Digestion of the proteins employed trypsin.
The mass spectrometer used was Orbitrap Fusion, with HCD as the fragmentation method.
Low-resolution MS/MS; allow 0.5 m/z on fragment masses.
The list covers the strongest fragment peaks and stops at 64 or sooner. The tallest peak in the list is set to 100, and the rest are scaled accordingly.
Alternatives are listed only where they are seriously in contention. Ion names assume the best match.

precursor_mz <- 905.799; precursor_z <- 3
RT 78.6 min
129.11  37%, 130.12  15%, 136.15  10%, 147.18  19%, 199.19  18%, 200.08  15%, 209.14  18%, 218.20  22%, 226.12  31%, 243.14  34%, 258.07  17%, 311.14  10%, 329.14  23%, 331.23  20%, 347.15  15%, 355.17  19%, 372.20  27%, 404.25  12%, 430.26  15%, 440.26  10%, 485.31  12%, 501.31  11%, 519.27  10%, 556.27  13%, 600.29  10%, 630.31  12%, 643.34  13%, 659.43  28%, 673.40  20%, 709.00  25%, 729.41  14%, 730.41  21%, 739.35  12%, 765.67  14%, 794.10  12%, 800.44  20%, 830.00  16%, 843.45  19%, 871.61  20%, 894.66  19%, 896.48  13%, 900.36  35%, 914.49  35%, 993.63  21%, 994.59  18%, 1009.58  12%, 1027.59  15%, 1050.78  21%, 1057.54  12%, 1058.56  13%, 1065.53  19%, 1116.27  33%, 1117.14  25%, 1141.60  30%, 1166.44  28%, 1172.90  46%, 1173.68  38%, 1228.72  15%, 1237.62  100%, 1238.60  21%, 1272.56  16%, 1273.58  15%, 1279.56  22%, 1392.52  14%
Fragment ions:
147.18	y1 +K
218.20	y2 +A
331.23	y3 +L
430.26	y4 +V
501.31	y5 +A
630.31	y6 +E
729.41	y7 +V
800.44	y8 +A
1057.54	y10 +EQ
1050.78	y19++
1116.27	y20++ +M
1172.90	y21++ +L
243.14	b2 +NK
372.20	b3 +E
485.31	b4 +L
673.40	b11++
709.00	b12++ +A
765.67	b13++ +L
830.00	b14++ +E
894.66	b15++ +E
739.35	b19+++
129.11	y1-H2O
226.12	b2-NH3
355.17	b3-NH3
Assignment: NKELMDNMRNVALEEQAVEAVLAK - 99%
Mods: none
Formula: C114H195N33O39S2
Theoretical neutral mass: 2714.3731 Da
Residues the ladder does not order: N1-K2, D6-V11